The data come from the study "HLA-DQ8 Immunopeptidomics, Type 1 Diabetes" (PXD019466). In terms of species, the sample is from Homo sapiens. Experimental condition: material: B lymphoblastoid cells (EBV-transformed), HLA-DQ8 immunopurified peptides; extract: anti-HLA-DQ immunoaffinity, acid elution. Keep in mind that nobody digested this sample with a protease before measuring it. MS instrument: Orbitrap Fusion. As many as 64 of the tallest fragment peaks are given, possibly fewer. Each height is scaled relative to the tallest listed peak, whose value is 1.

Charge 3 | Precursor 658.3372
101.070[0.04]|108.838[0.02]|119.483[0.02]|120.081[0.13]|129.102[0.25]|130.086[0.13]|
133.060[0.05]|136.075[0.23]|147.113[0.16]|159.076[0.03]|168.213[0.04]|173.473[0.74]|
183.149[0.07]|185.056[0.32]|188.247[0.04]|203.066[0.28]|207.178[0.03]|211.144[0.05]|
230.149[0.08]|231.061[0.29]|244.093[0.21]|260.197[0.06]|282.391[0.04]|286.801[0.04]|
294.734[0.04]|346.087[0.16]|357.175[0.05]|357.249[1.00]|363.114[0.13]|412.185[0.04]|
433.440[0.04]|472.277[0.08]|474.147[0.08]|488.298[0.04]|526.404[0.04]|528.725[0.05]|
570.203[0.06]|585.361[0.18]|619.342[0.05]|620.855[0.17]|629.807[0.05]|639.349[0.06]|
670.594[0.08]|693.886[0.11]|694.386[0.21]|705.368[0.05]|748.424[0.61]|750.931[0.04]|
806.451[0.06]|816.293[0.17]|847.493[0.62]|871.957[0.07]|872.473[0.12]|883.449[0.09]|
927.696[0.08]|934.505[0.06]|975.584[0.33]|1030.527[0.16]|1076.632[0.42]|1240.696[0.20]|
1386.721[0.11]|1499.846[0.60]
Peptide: DDDQLFYTKVYIDPLK - confident, 99%
Matched intensity: 65%; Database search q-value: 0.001; Species: Homo sapiens; Precursor neutral mass: 1971.990 Da
Annotation: {"101.070": "imm Q", "120.081": "imm F", "129.102": "y1-H2O", "130.086": "y1-NH3", "136.075": "imm Y", "147.113": "y1", "183.149": "PL-CO internal", "203.066": "a2", "211.144": "PL internal", "230.149": "TK internal", "231.061": "b2", "244.093": "DQ internal", "260.197": "y2", "346.087": "b3", "357.175": "DQL internal", "357.249": "y3", "412.185": "FYT internal", "472.277": "y4", "474.147": "b4", "488.298": "y8++", "570.203": "b5-NH3", "585.361": "y5", "693.886": "y11++", "748.424": "y6", "847.493": "y7", "975.584": "y8", "1076.632": "y9", "1499.846": "y12"}